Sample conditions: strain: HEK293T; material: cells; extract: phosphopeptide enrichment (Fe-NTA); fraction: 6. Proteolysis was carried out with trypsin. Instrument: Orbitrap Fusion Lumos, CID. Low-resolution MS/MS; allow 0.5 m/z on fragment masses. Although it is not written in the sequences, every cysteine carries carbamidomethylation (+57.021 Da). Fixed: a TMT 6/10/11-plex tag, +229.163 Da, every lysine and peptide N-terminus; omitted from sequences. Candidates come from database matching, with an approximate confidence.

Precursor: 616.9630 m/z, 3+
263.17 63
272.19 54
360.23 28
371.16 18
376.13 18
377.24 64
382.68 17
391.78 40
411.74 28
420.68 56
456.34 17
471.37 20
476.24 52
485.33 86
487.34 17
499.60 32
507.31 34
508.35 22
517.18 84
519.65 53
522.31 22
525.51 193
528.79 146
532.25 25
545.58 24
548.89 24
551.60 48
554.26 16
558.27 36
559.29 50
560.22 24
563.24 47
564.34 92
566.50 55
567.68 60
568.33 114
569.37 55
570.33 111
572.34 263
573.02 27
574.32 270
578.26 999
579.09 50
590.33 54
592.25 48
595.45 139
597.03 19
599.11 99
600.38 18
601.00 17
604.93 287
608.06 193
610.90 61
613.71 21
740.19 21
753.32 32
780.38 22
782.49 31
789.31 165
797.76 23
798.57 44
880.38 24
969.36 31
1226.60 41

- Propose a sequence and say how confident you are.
    LSGEHSESST(ph)PRPR (0.85)
  LSGEHSESS(ph)TPRPR (0.10)
The peaks do not settle the modification site.

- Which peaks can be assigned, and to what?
  572.34 = b9^2+, 525.51 = y4, 789.31 = b12^2+ or b13-98^2+, 528.79 = b8^2+, 568.33 = y10-98^2+, 485.33 = b7^2+, 377.24 = b5^2+, 263.17 = y4^2+, 420.68 = b6^2+, 272.19 = y2, 1226.60 = b10-98, 391.78 = y7-98^2+, 507.31 = y4-18, 753.32 = b5, 782.49 = y7-98, 969.36 = b7, 548.89 = y9^2+, 880.38 = y7, 613.71 = b10-98^2+, 487.34 = b3

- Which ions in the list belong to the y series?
  y2, y4, y7 and y9.

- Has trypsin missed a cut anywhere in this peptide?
  No missed sites.

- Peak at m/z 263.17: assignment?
  m/z 263.17 represents y4^2+, namely the last 4 residues (PRPR), charge 2+.